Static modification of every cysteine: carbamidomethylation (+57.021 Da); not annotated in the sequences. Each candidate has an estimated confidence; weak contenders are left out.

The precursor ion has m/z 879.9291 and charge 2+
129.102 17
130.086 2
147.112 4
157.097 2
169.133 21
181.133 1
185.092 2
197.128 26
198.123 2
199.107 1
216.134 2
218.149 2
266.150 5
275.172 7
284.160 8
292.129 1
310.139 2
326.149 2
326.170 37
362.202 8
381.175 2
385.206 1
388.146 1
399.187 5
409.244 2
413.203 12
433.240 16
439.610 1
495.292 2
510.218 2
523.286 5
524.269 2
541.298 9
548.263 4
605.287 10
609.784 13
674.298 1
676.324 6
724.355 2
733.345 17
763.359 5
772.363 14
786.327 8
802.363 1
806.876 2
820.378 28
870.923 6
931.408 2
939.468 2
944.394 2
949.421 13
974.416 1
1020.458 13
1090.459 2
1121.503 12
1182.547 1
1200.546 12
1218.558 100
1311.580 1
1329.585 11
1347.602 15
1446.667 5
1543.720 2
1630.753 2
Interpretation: KSPVEPTAESGAGDASGAK
Match confidence: firm, 99%
Calculated mass: 1757.8432 Da | Precursor error: +0.3 ppm | Explained intensity: 93% | Bond coverage: 18 of 18 | Precursor neutral mass: 1757.844 Da
Assignments: 1218.56 [y14], 326.17 [int(PVE)], 820.38 [y10], 197.13 [int(PV)], 169.13 [int(PV-CO)], 733.35 [y9], 129.10 [y1-H2O], 433.24 [y5], 1347.60 [y15], 772.36 [y17++], 609.78 [y14++], 949.42 [y11], 1020.46 [y12], 413.20 [int(SPVE)], 1200.55 [y14-H2O], 1121.50 [y13], 1329.59 [y15-H2O], 605.29 [y7], 541.30 [b5], 362.20 [y4], 284.16 [int(SPV)], 275.17 [y3], 870.92 [parent-H2O++], 676.32 [y8], 399.19 [int(EPTA)], 763.36 [y17-H2O++], 523.29 [b5-H2O], 266.15 [int(SPV-H2O)], 1446.67 [y16], 147.11 [y1], 548.26 [y6], 216.13 [b2], 1630.75 [y18], 1543.72 [y17], 198.12 [b2-H2O], 185.09 [int(SP)], 157.10 [int(SP-CO)], 939.47 [b9], 130.09 [y1-NH3], 806.88 [b18++], 931.41 [y11-H2O], 524.27 [b5-NH3], 218.15 [y2], 674.30 [y15++], 802.36 [y10-H2O], 199.11 [b2-NH3]

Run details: The digesting enzyme was trypsin. The instrument used was Orbitrap Fusion.